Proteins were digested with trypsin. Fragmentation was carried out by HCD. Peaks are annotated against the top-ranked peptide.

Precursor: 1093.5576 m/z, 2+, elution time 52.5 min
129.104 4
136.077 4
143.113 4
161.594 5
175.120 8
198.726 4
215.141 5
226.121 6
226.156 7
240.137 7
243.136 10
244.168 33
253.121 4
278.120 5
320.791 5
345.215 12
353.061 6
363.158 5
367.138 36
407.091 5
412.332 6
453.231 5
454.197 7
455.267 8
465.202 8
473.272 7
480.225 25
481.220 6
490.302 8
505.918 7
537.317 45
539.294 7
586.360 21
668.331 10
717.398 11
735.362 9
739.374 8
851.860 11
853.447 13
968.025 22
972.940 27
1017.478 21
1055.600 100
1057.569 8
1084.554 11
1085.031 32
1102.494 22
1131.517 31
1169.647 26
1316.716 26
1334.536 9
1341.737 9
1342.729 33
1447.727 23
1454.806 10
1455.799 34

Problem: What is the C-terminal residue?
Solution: K = lysine.

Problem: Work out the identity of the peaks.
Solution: 244.168 y2 +PK; 345.215 y3 +T; 473.272 y4 +Q; 586.360 y5 +I; 717.398 y6 +M; 1055.600 y9 +PQL; 1169.647 y10 +N; 1316.716 y11 +F; 1447.727 y12 +M; 240.137 b2 +[-17.0265]-QK; 539.294 b5 +IGE; 668.331 b6 +E; 739.374 b7 +A; 1017.478 b9 +MF; 1131.517 b10 +N; 735.362 b13++ +PQL; 129.104 y1-H2O; 226.156 y2-H2O; 455.267 y4-H2O; 1084.554 precursor-H2O++; 1085.031 precursor-NH3++; 226.121 int(PQ)

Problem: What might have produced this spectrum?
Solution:
1. [-17.0265]-QKIGEEAMFNPQLMIQTPK, 99%

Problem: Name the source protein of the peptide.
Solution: Protein patched homolog 1 (PTCH1, Q13635), residues 145 to 163.

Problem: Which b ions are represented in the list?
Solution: b2, b5, b6, b7, b9, b10 and b13.

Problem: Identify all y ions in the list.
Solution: y2, y3, y4, y5, y6, y9, y10, y11 and y12.